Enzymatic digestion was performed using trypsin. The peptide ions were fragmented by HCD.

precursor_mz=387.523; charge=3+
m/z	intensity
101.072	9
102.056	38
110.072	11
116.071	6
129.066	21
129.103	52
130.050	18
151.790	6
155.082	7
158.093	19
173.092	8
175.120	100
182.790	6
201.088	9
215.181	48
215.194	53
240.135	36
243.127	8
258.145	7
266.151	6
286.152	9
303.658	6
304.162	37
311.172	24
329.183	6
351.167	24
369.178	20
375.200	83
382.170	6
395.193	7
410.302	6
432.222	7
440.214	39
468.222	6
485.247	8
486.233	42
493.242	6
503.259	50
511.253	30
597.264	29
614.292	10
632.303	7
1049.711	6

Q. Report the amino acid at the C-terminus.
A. Arginine [R].

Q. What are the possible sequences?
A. EKEAAEQAER (confident, 99%)

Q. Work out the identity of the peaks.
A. imm. Q 101.07; a1 102.06; y1-NH3 158.09; int EA-CO 173.09; y1 175.12; int EA 201.09; b2-H2O 240.14; y4-H2O^2 243.13; b2 258.15; y2-H2O 286.15; y2 304.16; int KEA-H2O 311.17; int KEA 329.18; b3-H2O 369.18; y3 375.20; b4-H2O 440.21; y4-H2O 485.25; y4-NH3 486.23; y4 503.26; b5-H2O 511.25; y5-H2O 614.29; y5 632.30

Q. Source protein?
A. SWI/SNF-related matrix-associated actin-dependent regulator of chromatin subfamily E member 1 (SMARCE1, Q969G3, Homo sapiens), residues 304 to 313.